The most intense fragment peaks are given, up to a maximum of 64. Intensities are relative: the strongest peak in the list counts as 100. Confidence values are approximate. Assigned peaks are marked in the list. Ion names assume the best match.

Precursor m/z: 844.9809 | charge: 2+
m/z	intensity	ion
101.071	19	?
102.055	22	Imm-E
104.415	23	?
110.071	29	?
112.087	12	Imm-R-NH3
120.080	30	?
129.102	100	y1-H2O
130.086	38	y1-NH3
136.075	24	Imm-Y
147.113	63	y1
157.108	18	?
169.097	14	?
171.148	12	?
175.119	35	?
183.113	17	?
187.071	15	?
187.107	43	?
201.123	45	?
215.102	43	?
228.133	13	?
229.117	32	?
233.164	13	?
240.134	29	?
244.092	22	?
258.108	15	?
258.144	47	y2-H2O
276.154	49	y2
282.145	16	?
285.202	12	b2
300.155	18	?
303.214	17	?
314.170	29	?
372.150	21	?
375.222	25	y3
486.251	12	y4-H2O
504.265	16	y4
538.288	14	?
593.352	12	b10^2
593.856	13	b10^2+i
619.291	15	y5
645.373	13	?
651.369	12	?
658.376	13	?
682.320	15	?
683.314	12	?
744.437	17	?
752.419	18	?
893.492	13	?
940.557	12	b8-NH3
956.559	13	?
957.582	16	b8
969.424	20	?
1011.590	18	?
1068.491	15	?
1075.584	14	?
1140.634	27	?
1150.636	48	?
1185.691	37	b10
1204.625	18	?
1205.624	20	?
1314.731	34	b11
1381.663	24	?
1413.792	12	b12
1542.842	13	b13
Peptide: RKPYSVILLDEVEK (prob. 99%)
Modified residues: none
Chemical formula: C77H129N19O23
Matched intensity: 39%
Cleavages seen: 7 of 13
From protein: Chaperone protein ClpB (clpB, Q7WHB6)
Protein positions: 674-687
Organism: Bordetella bronchiseptica
Stretches of unproven order: R1-K2, P3-L8

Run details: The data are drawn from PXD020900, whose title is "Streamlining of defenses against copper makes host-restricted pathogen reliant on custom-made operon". Source species: Bordetella bronchiseptica. Sample conditions: material: cells; medium: Stainer-Scholte medium. Protease for the digest: trypsin. Mass spectrometer used: Q Exactive.